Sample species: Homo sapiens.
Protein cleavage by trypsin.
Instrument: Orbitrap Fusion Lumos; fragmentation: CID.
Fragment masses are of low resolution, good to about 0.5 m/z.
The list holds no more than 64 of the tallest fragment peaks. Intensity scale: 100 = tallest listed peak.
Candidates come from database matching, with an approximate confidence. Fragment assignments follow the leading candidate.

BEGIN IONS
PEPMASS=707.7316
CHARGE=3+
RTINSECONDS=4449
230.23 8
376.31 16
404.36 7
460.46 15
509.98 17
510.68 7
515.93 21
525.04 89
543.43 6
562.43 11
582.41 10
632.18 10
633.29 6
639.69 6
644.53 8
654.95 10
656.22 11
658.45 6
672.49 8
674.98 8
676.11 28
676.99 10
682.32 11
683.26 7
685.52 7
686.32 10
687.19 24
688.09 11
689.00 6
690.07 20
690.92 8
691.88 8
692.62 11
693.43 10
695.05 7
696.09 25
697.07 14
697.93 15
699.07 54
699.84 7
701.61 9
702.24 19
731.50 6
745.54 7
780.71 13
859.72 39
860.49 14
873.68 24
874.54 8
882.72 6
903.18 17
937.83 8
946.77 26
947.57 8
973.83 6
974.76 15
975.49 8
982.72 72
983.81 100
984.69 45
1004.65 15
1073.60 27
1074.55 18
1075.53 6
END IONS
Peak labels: 376.31 is y1 +K(+229.16), 562.43 is y3 +GE, 460.46 is y4++ +K(+229.16), 525.04 is y5++ +E, 582.41 is y6++ +D, 696.09 is y8++ +QV, 745.54 is y9++ +V, 859.72 is y11++ +PM, 903.18 is y12++ +S, 404.36 is b2 +(+229.16)-SS, 731.50 is b5 +PMV, 1073.60 is b8 +QVD, 780.71 is b10++ +EK(+229.16), 873.68 is b12++ +GE, 632.18 is y7++ or b4, 1074.55 is b8 M+1
Top hit: (+229.16)-SSPMVQVDEK(+229.16)GEK(+229.16), confident
Mods: a TMT 6/10/11-plex tag on the N-terminus, a TMT 6/10/11-plex tag on K10 and a TMT 6/10/11-plex tag on K13 | Formula: C83[13C]12H160N19[15N]3O29S | Calculated monoisotopic mass: 2120.1756 Da | Precursor error: -1.2 ppm | Share of listed intensity explained: 31% | Bonds covered: 9 of 12 | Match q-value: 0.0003 | Species: Homo sapiens | Measured neutral mass: 2120.173 Da